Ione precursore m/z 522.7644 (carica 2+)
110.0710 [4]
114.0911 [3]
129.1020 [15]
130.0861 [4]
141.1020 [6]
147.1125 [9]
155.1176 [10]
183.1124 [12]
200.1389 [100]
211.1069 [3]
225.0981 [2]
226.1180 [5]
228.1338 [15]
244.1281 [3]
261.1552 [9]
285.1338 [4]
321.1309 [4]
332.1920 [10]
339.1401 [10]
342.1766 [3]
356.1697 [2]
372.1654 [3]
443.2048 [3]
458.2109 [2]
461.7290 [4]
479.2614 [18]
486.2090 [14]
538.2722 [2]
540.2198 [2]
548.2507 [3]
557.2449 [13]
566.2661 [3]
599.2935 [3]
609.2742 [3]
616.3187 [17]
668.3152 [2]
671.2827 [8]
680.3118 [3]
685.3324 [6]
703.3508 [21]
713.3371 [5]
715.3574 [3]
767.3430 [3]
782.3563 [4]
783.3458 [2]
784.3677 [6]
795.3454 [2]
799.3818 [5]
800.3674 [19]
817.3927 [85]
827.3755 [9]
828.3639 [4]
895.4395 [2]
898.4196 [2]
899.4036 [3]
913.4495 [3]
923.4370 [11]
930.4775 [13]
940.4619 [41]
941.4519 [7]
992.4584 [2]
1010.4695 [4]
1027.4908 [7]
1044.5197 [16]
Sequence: NINSHFANK
Match confidence: 99%
Other contenders: -
PTMs: none; Precursor error: -0.6 ppm; Intensity explained: 71%; Bond coverage: 8 of 8; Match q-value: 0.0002; Stretches of unproven order: none
Identified fragments:
| m/z | ion |
|---|---|
| 200.14 | a2 |
| 817.39 | y7 |
| 703.35 | y6 |
| 800.37 | y7-NH3 |
| 479.26 | y4 |
| 616.32 | y5 |
| 1044.52 | precursor |
| 228.13 | b2 |
| 129.10 | y1-H2O |
| 486.21 | internal NSHF |
| 930.48 | y8 |
| 339.14 | internal NSH |
| 332.19 | y3 |
| 261.16 | y2 |
| 147.11 | y1 |
| 784.37 | b7 |
| 713.34 | b6 |
| 799.38 | y7-H2O |
| 130.09 | y1-NH3 |
| 110.07 | imm(H) |
| 285.13 | internal HF |
| 321.13 | internal NSH-H2O |
| 566.27 | b5 |
| 599.29 | y5-NH3 |
| 913.45 | y8-NH3 |
| 244.13 | y2-NH3 |
| 443.20 | internal SHFA |
| 342.18 | b3 |
| 372.17 | internal SHF |
| 548.25 | b5-H2O |
| 211.11 | b2-NH3 |
| 767.34 | b7-NH3 |
| 225.10 | internal SH |
| 898.42 | b8 |
| 356.17 | internal HFA |
| 538.27 | a5 |

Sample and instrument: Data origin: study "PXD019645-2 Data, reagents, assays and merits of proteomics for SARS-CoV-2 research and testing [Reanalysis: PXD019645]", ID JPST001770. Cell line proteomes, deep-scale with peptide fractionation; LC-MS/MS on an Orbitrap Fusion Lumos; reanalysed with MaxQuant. Peptides were produced with trypsin as the protease. MS/MS acquired on Orbitrap Fusion Lumos.